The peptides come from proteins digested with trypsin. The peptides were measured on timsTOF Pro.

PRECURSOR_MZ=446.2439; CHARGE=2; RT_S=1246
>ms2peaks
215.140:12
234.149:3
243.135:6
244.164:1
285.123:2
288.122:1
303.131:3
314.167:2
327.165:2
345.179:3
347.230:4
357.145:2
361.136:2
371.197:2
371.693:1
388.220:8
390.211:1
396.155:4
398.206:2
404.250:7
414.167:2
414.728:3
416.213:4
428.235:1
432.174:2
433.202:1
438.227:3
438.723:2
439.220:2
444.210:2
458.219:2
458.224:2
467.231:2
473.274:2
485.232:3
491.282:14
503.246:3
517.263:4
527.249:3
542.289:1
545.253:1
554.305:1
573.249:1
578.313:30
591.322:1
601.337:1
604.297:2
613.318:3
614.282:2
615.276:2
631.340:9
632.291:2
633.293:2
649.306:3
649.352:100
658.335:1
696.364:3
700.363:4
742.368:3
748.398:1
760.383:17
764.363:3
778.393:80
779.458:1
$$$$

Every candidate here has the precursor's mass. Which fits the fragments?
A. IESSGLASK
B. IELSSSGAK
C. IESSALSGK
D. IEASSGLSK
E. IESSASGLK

Pick D, IEASSGLSK. Looking at matched b and y ions, we get 5 for A, 3 for B, 4 for C, 11 for D and 5 for E.

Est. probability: 0.99
What each peak is: 649.352 y7, 778.393 y8, 578.313 y6, 760.383 y8-H2O, 491.282 y5, 215.140 a2, 631.340 y7-H2O, 404.250 y4, 243.135 b2, 347.230 y3, 517.263 a6, 234.149 y2, 345.179 int(SSGL), 303.131 int(ASSG), 527.249 b6-H2O, 473.274 y5-H2O, 314.167 b3, 545.253 b6, 658.335 b7